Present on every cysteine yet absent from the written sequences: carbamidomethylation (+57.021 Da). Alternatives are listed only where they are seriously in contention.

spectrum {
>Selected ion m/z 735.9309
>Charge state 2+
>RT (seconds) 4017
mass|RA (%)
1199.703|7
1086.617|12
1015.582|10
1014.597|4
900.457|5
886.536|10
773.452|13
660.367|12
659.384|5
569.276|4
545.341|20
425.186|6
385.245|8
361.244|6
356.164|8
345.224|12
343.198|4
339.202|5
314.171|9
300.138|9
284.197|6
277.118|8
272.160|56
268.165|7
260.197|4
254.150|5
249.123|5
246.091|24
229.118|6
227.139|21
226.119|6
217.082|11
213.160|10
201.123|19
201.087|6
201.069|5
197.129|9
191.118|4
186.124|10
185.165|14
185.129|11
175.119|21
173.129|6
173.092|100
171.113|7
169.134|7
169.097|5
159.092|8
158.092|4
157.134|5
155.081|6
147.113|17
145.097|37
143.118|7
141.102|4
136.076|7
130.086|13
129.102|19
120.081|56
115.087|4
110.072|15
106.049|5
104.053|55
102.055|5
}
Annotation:
mz,ion
102.055,E immonium
143.118,AV-CO internal
145.097,a2
155.081,b2-H2O
157.134,LA-CO internal
158.092,y1-NH3
171.113,AV internal
173.092,b2
173.129,SL-CO internal
175.119,y1
185.129,LA internal
185.165,VL-CO internal
201.087,AE internal
201.123,SL internal
213.160,VL internal
229.118,LN[Deamidated] internal
254.150,b3-H2O
272.160,b3
284.197,AVL internal
314.171,LAE internal
345.224,y3
385.245,b4
545.341,y5
660.367,y6
773.452,y7
886.536,y8
1015.582,y9
1086.617,y10
1199.703,y11
Hits:
1) TAVLAELLN[Deamidated]SLGLR [confident, 98%]
Share of listed intensity explained: 53%; Backbone bonds with an ion: 10 of 13; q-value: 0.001; Measured neutral mass: 1469.847 Da; Stretches of unproven order: T1-A2, S10-L11, G12-L13

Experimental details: Digestion: trypsin. MS instrument: Q Exactive | fragmentation: HCD.